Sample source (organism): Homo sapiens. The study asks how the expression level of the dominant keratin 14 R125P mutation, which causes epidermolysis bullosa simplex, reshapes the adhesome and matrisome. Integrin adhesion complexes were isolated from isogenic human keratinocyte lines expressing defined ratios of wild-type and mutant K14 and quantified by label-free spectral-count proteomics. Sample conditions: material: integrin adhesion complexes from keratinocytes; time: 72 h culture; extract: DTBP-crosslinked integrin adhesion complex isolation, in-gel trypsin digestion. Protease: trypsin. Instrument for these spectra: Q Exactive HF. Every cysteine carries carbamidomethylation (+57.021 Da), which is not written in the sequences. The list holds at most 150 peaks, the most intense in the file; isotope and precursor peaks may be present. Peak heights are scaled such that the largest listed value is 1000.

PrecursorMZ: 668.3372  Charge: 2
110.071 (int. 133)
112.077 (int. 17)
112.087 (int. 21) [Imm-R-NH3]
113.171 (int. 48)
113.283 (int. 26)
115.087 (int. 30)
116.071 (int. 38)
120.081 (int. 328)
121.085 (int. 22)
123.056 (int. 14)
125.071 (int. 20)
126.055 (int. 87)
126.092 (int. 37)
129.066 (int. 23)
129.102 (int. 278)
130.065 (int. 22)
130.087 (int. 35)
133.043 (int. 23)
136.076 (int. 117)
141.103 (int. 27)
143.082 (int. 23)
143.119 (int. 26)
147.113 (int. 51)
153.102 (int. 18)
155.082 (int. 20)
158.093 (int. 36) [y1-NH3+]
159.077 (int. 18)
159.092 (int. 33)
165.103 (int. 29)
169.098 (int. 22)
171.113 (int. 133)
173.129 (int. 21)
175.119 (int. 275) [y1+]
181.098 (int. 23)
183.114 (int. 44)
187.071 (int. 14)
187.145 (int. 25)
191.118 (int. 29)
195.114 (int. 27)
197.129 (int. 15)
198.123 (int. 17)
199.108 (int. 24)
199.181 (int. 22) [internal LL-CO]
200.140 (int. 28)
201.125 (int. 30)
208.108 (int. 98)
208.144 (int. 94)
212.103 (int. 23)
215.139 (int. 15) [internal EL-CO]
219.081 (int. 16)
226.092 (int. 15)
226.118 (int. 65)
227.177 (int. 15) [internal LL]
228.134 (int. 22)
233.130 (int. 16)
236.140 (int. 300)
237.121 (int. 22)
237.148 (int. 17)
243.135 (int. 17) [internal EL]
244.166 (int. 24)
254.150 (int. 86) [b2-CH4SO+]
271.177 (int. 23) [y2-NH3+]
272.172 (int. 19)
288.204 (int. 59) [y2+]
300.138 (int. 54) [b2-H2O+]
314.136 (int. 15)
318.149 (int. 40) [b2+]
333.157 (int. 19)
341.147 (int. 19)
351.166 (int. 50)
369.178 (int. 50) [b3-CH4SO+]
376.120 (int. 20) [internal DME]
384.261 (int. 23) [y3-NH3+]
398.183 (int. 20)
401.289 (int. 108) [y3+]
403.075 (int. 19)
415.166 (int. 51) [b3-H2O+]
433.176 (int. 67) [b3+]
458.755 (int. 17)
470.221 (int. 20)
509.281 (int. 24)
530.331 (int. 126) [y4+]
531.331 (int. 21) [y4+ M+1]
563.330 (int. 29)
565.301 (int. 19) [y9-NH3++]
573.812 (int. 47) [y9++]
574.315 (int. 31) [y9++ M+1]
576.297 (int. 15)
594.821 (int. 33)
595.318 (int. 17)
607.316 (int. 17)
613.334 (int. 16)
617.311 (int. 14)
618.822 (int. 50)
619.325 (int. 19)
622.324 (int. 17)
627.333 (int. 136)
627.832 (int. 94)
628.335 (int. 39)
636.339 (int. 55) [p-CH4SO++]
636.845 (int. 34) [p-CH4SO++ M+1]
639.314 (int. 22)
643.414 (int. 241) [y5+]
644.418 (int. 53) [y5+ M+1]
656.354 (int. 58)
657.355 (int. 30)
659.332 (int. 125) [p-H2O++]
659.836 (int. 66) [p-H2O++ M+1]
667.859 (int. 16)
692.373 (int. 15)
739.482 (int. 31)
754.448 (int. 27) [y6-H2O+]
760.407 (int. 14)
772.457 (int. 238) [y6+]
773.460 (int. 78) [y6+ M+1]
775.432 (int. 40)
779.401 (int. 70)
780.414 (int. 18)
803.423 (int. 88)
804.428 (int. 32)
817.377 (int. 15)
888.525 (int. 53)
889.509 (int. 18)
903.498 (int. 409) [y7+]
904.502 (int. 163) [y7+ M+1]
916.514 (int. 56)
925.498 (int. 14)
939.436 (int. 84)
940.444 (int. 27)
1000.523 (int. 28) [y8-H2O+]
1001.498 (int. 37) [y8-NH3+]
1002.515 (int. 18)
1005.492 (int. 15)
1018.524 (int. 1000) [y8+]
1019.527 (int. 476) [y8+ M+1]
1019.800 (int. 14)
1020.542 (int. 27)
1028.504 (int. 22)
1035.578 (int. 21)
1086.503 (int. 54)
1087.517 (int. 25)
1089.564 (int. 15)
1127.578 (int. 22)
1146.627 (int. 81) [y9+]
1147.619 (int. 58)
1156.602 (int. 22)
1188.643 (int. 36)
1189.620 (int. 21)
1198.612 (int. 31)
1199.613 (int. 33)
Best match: [Acetyl]-M[Oxidation]KDMELELLR
Chance of being right: 0.90
Calculated monoisotopic mass: 1334.6574 Da; Backbone bonds with an ion: 9 of 9; Neutral mass: 1334.660 Da